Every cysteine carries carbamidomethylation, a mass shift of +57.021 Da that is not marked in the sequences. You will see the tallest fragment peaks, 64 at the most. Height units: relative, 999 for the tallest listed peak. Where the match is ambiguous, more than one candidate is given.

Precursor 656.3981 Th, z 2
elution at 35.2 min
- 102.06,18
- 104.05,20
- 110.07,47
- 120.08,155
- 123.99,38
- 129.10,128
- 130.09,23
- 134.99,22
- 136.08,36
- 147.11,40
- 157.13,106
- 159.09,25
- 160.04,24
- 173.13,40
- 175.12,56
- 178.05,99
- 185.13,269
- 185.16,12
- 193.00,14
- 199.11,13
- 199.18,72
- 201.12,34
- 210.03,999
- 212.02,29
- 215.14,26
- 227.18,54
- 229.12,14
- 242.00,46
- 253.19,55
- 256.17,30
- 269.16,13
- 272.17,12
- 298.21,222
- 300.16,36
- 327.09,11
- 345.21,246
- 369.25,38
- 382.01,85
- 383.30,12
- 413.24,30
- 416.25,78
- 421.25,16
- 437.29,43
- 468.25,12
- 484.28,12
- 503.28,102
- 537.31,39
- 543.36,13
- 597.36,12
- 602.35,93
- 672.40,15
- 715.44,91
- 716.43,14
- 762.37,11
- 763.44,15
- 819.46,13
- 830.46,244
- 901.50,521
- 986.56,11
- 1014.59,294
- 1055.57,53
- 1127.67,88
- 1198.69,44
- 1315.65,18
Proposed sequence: LALLADLVSAPTK, 99%
Modifications: none
Elemental formula: C60H106N14O18
Theoretical neutral mass: 1310.7810 Da
Explained intensity: 56%
Bonds covered: 10 of 12
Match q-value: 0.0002
Source protein: Cellulase (Glycosyl hydrolase family 5) subfamily protein (ACA1_244360, L8GMH1)
Protein's organism: Acanthamoeba castellanii
Observed mass: 1310.782 Da
Residues the ladder does not order: L1-A2, P11-T12
Assignments:
- 102.06,18 = ?
- 104.05,20 = ?
- 110.07,47 = ?
- 120.08,155 = ?
- 123.99,38 = ?
- 129.10,128 = y1-H2O
- 130.09,23 = y1-NH3
- 134.99,22 = ?
- 136.08,36 = ?
- 147.11,40 = y1
- 157.13,106 = a2
- 159.09,25 = ?
- 160.04,24 = ?
- 173.13,40 = ?
- 175.12,56 = ?
- 178.05,99 = ?
- 185.13,269 = b2
- 185.16,12 = ?
- 193.00,14 = ?
- 199.11,13 = int PT
- 199.18,72 = int LL-CO
- 201.12,34 = int DL-CO
- 210.03,999 = ?
- 212.02,29 = ?
- 215.14,26 = ?
- 227.18,54 = int LL
- 229.12,14 = int DL
- 242.00,46 = ?
- 253.19,55 = ?
- 256.17,30 = ?
- 269.16,13 = ?
- 272.17,12 = ?
- 298.21,222 = b3
- 300.16,36 = int LAD
- 327.09,11 = ?
- 345.21,246 = y3
- 369.25,38 = int ALLA
- 382.01,85 = ?
- 383.30,12 = ?
- 413.24,30 = int LLAD
- 416.25,78 = y4
- 421.25,16 = ?
- 437.29,43 = ?
- 468.25,12 = ?
- 484.28,12 = ?
- 503.28,102 = y5
- 537.31,39 = ?
- 543.36,13 = ?
- 597.36,12 = b6
- 602.35,93 = y6
- 672.40,15 = ?
- 715.44,91 = y7
- 716.43,14 = ?
- 762.37,11 = ?
- 763.44,15 = ?
- 819.46,13 = ?
- 830.46,244 = y8
- 901.50,521 = y9
- 986.56,11 = ?
- 1014.59,294 = y10
- 1055.57,53 = ?
- 1127.67,88 = y11
- 1198.69,44 = ?
- 1315.65,18 = ?

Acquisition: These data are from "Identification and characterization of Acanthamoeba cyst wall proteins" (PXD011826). Species of origin: Acanthamoeba castellanii str. Neff. Sample conditions: strain: Neff; material: purified mature cyst walls. Peptides were generated by digestion with trypsin.